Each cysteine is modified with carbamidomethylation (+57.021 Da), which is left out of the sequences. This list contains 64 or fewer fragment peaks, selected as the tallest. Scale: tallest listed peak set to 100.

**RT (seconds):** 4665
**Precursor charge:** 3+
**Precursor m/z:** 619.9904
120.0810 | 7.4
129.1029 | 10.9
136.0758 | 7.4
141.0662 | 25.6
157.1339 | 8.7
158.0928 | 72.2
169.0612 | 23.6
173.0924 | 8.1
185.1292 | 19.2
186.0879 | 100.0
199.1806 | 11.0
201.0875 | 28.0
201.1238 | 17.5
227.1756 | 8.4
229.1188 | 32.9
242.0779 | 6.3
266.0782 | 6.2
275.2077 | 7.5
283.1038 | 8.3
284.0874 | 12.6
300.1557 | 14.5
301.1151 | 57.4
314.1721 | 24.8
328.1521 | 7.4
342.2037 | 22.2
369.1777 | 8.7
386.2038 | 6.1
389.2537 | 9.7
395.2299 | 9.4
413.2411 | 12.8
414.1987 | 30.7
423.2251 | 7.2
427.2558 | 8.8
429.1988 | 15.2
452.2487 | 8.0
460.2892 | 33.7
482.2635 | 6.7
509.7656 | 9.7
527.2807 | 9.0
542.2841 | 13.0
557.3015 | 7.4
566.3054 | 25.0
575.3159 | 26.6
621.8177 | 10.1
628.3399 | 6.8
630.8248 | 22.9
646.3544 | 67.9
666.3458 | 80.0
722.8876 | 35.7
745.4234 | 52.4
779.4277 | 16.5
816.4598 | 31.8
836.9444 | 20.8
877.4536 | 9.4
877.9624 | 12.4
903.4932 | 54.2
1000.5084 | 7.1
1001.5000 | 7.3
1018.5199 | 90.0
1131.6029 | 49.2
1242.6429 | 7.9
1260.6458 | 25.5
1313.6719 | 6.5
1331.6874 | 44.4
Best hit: NADLIAEIDSAVADANKK
Confidence: 99%
Backbone bonds with an ion: 15 of 17 | Residues whose order the peaks leave open: N1-A2
Annotated peaks:
m/z 275.2077: y2
m/z 389.2537: y3
m/z 460.2892: y4
m/z 575.3159: y5
m/z 646.3544: y6
m/z 745.4234: y7
m/z 816.4598: y8
m/z 903.4932: y9
m/z 452.2487: y9²⁺
m/z 1018.5199: y10
m/z 509.7656: y10²⁺
m/z 1131.6029: y11
m/z 566.3054: y11²⁺
m/z 1260.6458: y12
m/z 630.8248: y12²⁺
m/z 1331.6874: y13
m/z 666.3458: y13²⁺
m/z 722.8876: y14²⁺
m/z 779.4277: y15²⁺
m/z 836.9444: y16²⁺
m/z 186.0879: b2
m/z 301.1151: b3
m/z 414.1987: b4
m/z 527.2807: b5
m/z 129.1029: y1-H2O
m/z 557.3015: y5-H2O
m/z 628.3399: y6-H2O
m/z 1000.5084: y10-H2O
m/z 1001.5000: y10-NH3
m/z 1242.6429: y12-H2O
m/z 621.8177: y12-H2O²⁺
m/z 1313.6719: y13-H2O
m/z 169.0612: b2-NH3
m/z 283.1038: b3-H2O
m/z 284.0874: b3-NH3
m/z 158.0928: a2
m/z 386.2038: a4
m/z 157.1339: IA-CO internal
m/z 173.0924: AE-CO internal
m/z 185.1292: IA internal
m/z 199.1806: LI-CO internal
m/z 201.0875: AE internal
m/z 201.1238: DL-CO internal
m/z 227.1756: LI internal
m/z 229.1188: DL internal
m/z 300.1557: ADL internal
m/z 314.1721: IAE internal
m/z 342.2037: DLI internal
m/z 413.2411: ADLI internal
m/z 427.2558: LIAE internal
m/z 429.1988: AEID internal

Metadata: The protease used was trypsin. The instrument in this experiment was Q Exactive; ions were fragmented by HCD.